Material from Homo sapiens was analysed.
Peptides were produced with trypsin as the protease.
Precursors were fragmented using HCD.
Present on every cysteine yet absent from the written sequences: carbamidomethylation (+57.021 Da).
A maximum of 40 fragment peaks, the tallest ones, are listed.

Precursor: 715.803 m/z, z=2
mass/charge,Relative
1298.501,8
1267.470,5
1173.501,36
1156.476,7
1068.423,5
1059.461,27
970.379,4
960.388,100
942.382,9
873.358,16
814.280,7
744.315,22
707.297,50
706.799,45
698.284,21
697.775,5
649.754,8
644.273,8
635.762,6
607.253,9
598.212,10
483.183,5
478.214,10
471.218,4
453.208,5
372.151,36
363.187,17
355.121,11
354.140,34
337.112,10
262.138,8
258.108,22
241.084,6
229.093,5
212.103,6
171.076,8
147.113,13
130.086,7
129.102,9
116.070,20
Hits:
1) [+42.0106]-TNNVSEHEDTDK (confidence 99%)
Protein's organism: Homo sapiens
Assigned peaks: a1+ = 116.070, y1-H2O+ = 129.102, y1-NH3+ = 130.086, y1+ = 147.113, int(NN) = 229.093, b2-NH3+ = 241.084, b2+ = 258.108, y2+ = 262.138, b3-H2O+ = 354.140, b3-NH3+ = 355.121, y3+ = 363.187, b3+ = 372.151, b4-H2O+ = 453.208, b4+ = 471.218, y4+ = 478.214, int(SEHE) = 483.183, y5+ = 607.253, y11-NH3++ = 635.762, y11++ = 644.273, prec-H2O++ = 706.799, prec-NH3++ = 707.297, y6+ = 744.315, y7+ = 873.358, y8-H2O+ = 942.382, y8+ = 960.388, y9+ = 1059.461, b9+ = 1068.423, y10-NH3+ = 1156.476, y10+ = 1173.501, b11-NH3+ = 1267.470